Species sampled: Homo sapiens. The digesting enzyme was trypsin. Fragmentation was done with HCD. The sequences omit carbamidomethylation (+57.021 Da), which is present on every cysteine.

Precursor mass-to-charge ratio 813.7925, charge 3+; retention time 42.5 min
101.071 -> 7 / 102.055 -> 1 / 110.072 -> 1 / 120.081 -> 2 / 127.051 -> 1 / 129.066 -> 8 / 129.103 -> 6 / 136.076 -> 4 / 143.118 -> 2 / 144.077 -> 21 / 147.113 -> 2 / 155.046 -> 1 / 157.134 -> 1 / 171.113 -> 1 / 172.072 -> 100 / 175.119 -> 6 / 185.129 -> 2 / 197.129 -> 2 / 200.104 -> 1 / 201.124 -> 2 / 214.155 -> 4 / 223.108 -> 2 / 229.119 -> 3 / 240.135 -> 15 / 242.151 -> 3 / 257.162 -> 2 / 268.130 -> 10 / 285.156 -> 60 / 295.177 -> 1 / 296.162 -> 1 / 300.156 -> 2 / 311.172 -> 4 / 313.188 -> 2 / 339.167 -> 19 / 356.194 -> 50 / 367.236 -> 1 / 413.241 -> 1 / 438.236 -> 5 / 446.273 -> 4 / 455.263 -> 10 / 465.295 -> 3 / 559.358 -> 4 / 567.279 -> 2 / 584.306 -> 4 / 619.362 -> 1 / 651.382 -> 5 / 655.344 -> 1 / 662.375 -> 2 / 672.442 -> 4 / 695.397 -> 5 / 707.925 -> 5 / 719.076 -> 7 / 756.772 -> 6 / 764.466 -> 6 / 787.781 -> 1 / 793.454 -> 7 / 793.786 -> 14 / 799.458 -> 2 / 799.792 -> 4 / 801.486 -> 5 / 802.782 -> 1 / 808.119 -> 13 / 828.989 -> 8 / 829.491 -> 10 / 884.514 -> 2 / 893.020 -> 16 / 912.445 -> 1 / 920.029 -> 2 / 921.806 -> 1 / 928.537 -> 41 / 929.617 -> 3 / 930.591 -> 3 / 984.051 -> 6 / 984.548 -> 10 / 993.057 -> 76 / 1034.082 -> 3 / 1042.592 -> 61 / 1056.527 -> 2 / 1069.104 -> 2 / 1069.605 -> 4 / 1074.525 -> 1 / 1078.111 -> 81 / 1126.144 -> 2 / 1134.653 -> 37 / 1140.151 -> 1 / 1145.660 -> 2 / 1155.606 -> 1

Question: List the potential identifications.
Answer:
1) [Carbamyl]-QIAVEAQEILRTDKELIATVR (confidence 99%)

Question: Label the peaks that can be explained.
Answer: 101.071 (immonium Q), 102.055 (immonium E), 143.118 (AV-28 internal), 144.077 (a1), 157.134 (IA-28 internal), 171.113 (AV internal), 172.072 (b1), 175.119 (y1), 185.129 (IA internal), 200.104 (AQ internal), 201.124 (TV internal), 229.119 (VE internal), 257.162 (a2), 268.130 (b2-17), 285.156 (b2), 300.156 (AVE internal), 339.167 (b3-17), 356.194 (b3), 413.241 (IAVE internal), 438.236 (b4-17), 446.273 (y4), 455.263 (b4), 465.295 (y8^2), 559.358 (y5), 567.279 (b5-17), 584.306 (b5), 651.382 (y11^2), 655.344 (b6), 672.442 (y6), 695.397 (y18^3), 707.925 (y12^2), 719.076 (y19^3), 756.772 (y20^3), 764.466 (y13^2), 801.486 (y7), 808.119 (prec-17^3), 828.989 (y14^2), 829.491 (y14^2 M+1), 893.020 (y15^2), 912.445 (b8), 920.029 (y16-17^2), 928.537 (y16^2), 984.051 (y17-18^2), 984.548 (y17-17^2), 993.057 (y17^2), 1034.082 (y18-17^2), 1042.592 (y18^2), 1069.104 (y19-18^2), 1069.605 (y19-17^2), 1078.111 (y19^2), 1126.144 (y20-17^2), 1134.653 (y20^2), 1145.660 (y10)